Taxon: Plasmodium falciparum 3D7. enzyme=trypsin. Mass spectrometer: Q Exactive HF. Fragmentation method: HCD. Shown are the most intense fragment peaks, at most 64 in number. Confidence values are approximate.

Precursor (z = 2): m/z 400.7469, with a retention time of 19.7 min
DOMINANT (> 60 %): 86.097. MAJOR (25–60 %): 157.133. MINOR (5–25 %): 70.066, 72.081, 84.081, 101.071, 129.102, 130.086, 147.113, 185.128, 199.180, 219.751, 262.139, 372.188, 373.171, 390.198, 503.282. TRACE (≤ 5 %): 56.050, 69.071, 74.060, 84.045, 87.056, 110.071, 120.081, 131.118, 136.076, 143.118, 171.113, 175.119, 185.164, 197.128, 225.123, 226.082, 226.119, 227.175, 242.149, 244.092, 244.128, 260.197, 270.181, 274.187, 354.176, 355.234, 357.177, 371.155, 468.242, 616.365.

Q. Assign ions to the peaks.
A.
mz,ion
84.045,Imm-Q-NH3
84.081,Imm-K-NH3
86.097,Imm-L/I
101.071,Imm-Q
129.102,y1-H2O
130.086,y1-NH3
147.113,y1
157.133,a2
185.128,b2
199.180,LI-CO internal
227.175,LI internal
242.149,LQ internal
244.092,QD internal
244.128,y2-H2O
262.139,y2
355.234,ILQ internal
357.177,LQD internal
372.188,y3-H2O
373.171,y3-NH3
390.198,y3
503.282,y4
616.365,y5

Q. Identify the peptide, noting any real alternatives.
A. ALILQDK (confident, 99%)

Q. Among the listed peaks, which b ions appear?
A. b2.

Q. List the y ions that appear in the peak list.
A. y1, y2, y3, y4 and y5.